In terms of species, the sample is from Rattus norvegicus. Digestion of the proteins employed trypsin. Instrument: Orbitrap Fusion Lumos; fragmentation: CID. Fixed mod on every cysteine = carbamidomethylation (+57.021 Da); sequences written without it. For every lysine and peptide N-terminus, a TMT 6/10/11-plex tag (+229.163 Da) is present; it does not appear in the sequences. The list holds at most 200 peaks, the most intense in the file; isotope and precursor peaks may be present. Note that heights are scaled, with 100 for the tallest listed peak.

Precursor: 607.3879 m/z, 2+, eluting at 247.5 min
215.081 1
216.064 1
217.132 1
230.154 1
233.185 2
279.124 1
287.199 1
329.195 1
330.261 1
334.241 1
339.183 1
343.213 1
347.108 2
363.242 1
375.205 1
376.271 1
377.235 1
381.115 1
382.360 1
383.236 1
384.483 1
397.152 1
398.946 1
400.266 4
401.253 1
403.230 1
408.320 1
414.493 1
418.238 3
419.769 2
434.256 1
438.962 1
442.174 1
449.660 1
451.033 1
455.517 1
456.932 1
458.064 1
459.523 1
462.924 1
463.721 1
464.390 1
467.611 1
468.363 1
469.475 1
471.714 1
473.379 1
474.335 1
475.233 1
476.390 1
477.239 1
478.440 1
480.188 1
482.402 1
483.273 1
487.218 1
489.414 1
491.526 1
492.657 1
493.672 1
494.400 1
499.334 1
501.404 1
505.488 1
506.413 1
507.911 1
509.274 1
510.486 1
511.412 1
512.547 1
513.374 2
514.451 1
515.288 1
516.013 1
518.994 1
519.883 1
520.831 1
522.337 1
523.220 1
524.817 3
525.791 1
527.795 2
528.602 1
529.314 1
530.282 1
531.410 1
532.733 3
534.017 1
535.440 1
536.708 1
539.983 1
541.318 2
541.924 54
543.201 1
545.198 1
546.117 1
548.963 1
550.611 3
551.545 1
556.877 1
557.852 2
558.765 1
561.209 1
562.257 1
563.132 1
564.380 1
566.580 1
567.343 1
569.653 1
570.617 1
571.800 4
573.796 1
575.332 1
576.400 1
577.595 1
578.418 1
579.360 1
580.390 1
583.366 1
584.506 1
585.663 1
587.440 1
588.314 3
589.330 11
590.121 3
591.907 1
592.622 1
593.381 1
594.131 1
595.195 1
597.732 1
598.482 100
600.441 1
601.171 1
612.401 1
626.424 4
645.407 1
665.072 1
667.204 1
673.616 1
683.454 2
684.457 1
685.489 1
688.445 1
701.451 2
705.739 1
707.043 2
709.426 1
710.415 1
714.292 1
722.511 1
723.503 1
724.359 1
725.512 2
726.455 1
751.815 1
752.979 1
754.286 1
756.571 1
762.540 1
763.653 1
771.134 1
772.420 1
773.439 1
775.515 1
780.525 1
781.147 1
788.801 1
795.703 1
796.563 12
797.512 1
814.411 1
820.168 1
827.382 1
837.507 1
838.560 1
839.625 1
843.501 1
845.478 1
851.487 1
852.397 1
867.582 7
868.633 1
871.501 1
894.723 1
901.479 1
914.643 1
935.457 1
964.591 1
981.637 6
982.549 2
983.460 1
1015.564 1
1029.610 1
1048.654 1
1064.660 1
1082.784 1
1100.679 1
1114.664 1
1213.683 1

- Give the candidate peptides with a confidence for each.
  - LGLLGLANTL - confident

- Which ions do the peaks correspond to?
  418.238 -> y4, 588.314 -> y6, 871.501 -> y9, 400.266 -> b2, 513.374 -> b3, 626.424 -> b4, 683.454 -> b5, 796.563 -> b6, 867.582 -> b7, 981.637 -> b8, 329.195 -> y3-H2O, 964.591 -> b8-NH3, 1064.660 -> b9-H2O, 684.457 -> b5+i

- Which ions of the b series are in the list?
  b2, b3, b4, b5, b6, b7 and b8.

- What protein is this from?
  Peroxisomal multifunctional enzyme type 2 (Hsd17b4, P97852), residues 169 to 178.

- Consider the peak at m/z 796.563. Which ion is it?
  m/z 796.563 = b6; the first 6 residues (LGLLGL), charge 1+.